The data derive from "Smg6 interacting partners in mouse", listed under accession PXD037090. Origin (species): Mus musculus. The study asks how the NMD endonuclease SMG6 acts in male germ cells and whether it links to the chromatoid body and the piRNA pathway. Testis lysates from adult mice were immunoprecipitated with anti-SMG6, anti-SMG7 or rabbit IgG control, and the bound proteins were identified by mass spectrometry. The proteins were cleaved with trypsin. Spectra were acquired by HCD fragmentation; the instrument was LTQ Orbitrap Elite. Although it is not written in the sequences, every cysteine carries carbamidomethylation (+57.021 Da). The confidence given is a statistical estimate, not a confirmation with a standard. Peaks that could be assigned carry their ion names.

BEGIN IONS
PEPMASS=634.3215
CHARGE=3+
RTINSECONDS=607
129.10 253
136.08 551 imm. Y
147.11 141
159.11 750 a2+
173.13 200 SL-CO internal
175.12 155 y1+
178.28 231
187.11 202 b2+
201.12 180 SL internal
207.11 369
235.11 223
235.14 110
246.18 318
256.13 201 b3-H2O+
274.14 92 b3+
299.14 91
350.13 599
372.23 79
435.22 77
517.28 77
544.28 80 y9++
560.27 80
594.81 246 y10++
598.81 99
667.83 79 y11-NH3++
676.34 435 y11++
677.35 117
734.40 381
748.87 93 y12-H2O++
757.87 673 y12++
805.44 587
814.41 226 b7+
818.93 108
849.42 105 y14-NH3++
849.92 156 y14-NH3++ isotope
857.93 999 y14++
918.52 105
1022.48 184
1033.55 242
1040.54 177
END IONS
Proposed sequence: SVSLYYTGEKGQRQER
Reliability: 0.90
PTMs: none
Calculated monoisotopic mass: 1899.9439 Da
Intensity explained: 54%
Cleavages seen: 7 of 15
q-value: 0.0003
Order not fixed by the main ion series: S1-V2, G8-E15